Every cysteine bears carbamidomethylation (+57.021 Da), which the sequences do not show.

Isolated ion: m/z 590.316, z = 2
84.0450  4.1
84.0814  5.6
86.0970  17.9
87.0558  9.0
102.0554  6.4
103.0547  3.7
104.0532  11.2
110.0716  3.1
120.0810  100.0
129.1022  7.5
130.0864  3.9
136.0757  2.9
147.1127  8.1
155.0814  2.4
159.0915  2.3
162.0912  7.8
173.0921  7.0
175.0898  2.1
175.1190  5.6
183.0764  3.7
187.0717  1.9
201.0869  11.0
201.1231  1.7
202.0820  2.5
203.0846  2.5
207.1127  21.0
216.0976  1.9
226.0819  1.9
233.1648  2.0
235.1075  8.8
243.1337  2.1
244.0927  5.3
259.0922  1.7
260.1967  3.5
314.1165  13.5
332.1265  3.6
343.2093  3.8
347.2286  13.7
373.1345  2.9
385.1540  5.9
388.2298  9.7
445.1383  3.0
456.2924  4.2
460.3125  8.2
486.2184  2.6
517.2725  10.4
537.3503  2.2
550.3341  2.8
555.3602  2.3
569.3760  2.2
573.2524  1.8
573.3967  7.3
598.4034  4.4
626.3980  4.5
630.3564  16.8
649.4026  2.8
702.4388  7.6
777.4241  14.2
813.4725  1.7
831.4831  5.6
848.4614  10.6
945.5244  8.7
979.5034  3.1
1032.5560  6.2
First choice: FSNEELLSLK
Conf.: 0.99
Matched intensity: 61%
Precursor neutral mass: 1178.617 Da
Assigned peaks: immonium E-18 at 84.0450, immonium K-17 at 84.0814, immonium L/I at 86.0970, immonium N at 87.0558, immonium E at 102.0554, immonium F at 120.0810, y1-18 at 129.1022, y1-17 at 130.0864, y1 at 147.1127, int(LS) at 201.1231, int(SN) at 202.0820, a2 at 207.1127, int(NE-28) at 216.0976, int(NE-18) at 226.0819, b2 at 235.1075, int(EL) at 243.1337, int(NE) at 244.0927, int(EE) at 259.0922, y2 at 260.1967, b3-17 at 332.1265, y6-17^2 at 343.2093, y3 at 347.2286, int(NEE) at 373.1345, y4 at 460.3125, int(NEEL) at 486.2184, y5 at 573.3967, y6 at 702.4388, y7-18 at 813.4725, y7 at 831.4831, y8 at 945.5244, y9 at 1032.5560
Further peaks fit a co-eluting peptide: EAMAFLEGGVR, charge 2, m/z 590.30; its peaks: y1 at 175.1190, b2 at 201.0869, y4 at 388.2298, y5 at 517.2725, y6 at 630.3564, y7 at 777.4241, y8 at 848.4614, y9 at 979.5034

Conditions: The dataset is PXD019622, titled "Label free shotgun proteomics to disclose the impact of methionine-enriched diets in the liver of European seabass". The sample originates from Dicentrarchus labrax. Sample conditions: material: liver; time: 85 days of feeding. Proteins were digested with trypsin. What were the spectra measured on? Q Exactive.